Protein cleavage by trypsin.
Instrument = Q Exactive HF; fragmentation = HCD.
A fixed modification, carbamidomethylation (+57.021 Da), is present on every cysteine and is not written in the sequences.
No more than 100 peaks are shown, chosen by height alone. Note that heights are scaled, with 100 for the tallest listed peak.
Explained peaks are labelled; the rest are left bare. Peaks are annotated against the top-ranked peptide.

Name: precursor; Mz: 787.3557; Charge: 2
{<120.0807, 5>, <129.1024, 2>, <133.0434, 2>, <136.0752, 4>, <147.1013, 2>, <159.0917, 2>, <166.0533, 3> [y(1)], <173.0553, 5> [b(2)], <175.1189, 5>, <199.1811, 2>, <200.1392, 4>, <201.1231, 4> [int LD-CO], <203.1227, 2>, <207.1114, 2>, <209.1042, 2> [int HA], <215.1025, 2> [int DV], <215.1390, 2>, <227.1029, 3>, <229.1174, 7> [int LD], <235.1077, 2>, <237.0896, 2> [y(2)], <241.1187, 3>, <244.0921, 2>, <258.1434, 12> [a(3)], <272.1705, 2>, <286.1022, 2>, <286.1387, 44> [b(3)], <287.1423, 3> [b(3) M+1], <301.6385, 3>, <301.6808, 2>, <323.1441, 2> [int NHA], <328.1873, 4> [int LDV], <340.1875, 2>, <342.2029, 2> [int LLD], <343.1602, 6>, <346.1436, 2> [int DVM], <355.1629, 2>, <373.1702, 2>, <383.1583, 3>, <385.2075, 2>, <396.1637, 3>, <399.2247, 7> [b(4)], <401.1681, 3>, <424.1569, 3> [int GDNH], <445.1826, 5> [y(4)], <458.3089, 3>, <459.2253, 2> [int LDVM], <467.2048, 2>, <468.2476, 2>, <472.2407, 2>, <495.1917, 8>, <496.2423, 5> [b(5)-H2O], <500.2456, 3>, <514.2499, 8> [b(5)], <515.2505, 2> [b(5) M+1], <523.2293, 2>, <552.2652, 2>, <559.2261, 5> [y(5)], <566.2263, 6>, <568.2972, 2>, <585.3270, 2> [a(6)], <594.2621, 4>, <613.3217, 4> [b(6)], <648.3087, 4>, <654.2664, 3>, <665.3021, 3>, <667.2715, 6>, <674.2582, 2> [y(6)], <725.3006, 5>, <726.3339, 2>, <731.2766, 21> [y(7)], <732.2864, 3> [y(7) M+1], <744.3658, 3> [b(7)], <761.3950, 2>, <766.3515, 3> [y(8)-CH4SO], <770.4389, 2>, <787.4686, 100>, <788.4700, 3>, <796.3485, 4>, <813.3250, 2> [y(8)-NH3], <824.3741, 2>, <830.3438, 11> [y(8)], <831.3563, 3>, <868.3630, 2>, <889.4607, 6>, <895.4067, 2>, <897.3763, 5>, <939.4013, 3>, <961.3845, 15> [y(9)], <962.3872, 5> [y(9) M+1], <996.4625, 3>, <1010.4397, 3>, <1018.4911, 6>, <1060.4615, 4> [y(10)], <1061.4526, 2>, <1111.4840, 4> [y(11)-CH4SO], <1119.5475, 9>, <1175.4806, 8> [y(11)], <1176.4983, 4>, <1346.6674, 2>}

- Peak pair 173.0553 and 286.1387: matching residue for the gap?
  Difference 113.0834, in line with leucine or isoleucine (L/I) (residue mass 113.0841).

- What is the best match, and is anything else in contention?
  - DGLLDVMVGDNHAAM[Oxidation] (prob. 0.99)

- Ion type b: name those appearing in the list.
  b2, b3, b4, b5, b6 and b7.